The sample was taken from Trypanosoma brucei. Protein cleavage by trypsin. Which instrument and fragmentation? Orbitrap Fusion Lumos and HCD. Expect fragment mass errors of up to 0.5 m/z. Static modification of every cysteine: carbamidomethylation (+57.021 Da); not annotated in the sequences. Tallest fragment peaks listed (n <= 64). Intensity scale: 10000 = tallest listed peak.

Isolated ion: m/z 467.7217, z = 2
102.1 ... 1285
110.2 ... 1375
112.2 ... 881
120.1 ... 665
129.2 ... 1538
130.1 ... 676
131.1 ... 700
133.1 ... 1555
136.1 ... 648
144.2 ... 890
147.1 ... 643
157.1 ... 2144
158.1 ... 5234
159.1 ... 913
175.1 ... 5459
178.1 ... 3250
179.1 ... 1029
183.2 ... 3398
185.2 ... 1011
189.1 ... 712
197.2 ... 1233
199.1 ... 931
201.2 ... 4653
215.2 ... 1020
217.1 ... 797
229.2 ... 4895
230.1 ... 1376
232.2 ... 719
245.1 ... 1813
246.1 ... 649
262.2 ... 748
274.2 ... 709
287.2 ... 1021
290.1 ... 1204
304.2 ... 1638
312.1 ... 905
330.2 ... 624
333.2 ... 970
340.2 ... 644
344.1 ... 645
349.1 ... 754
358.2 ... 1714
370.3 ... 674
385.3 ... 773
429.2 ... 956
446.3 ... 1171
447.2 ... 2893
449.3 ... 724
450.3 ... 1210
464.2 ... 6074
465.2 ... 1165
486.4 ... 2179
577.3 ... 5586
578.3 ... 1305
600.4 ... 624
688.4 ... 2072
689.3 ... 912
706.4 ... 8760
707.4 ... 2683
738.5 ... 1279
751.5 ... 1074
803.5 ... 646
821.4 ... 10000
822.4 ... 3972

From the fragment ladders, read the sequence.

From precursor m/z 467.7217 and charge 2+, the neutral mass comes to 933.429 Da.

y series, read from the C-terminus, starting from water plus a proton (19.018):
y1 175.1: +156.1 = R
y2 304.2: +129.1 = E
y3 464.2: +160.0 = C(+57.02)
y4 577.3: +113.1 = L/I
y5 706.4: +129.1 = E
y6 821.4: +115.0 = D
From the last y ion to the intact peptide (MH+): 113.0 = L/I

Reading the b ions from the N-terminus, with a proton (1.007) as the start:
b2 229.2: +228.2 = perhaps D + L/I, or E + V, or M + P, or N + N (order unknown)
b3 358.2: +129.0 = E

matched_peptide = LDEICER; calculated_mass = 933.423 Da. The mass differences alone cannot distinguish L from I.

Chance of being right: 99%
Fragment ions: 175.1 y1 | 304.2 y2 | 464.2 y3 | 577.3 y4 | 706.4 y5 | 821.4 y6 | 229.2 b2 | 358.2 b3 | 157.1 y1-H2O | 287.2 y2-NH3 | 447.2 y3-NH3 | 688.4 y5-H2O | 803.5 y6-H2O | 340.2 b3-H2O | 201.2 a2 | 330.2 a3 | 465.2 y3 isotope | 578.3 y4 isotope | 707.4 y5 isotope | 822.4 y6 isotope